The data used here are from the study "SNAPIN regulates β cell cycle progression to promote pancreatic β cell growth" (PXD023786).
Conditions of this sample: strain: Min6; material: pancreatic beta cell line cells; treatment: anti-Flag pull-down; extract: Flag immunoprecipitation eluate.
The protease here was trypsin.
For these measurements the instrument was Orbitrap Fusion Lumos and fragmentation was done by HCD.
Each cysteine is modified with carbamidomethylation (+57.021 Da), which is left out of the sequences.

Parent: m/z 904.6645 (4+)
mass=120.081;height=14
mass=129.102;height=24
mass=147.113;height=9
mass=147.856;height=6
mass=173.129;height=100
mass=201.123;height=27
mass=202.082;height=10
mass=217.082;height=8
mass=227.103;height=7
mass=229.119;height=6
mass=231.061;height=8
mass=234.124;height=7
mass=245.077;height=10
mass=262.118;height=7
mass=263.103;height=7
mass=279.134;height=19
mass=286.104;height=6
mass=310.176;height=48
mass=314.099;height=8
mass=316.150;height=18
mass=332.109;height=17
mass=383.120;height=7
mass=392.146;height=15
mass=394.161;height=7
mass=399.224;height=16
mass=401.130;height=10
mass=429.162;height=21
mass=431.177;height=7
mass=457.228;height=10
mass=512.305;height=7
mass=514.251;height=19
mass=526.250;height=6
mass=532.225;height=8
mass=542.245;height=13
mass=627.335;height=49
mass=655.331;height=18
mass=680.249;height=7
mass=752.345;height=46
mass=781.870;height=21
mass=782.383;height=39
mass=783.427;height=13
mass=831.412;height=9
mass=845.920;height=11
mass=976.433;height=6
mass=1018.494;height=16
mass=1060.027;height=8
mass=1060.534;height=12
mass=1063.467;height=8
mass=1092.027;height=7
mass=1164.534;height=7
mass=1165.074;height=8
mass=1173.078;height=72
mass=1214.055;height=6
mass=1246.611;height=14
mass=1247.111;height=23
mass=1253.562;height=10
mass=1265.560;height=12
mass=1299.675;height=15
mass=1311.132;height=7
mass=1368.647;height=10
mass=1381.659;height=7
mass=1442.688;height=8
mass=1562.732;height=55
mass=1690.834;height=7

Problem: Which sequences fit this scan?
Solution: SIDDTSNFDEFPESDILKPTVTTSSHPETDYK (confidence 99%)

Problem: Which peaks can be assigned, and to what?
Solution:
173.129,a2
1173.078,y21(2+)
1562.732,y14
310.176,y2
752.345,y6
782.383,y21(3+)
201.123,b2
129.102,y1-18
1247.111,y22(2+) iso1
429.162,internal PESD
781.870,y14(2+)
655.331,internal PESDIL
316.150,b3
332.109,internal DDT
399.224,internal PTVT
392.146,internal FDE
1246.611,y22(2+)
120.081,imm(F)
542.245,internal PESDI
1265.560,y11
1060.534,y19(2+) iso1
845.920,y15(2+)
1368.647,y24(2+)
245.077,internal DE
202.082,internal SN
147.113,y1
831.412,y22(3+)
532.225,b5
314.099,internal DDT-18
1063.467,y9
217.082,internal DT
1060.027,y19(2+)
231.061,internal DD
431.177,b4
1311.132,y23(2+)
263.103,internal FD
262.118,internal NF
227.103,internal PE
1690.834,y15
234.124,internal NF-28
229.119,internal ID
526.250,y4
976.433,y8

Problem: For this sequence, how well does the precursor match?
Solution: m/z calculated: 904.6679. Resulting error: -3.7 ppm.

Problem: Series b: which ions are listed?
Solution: b2, b3, b4 and b5.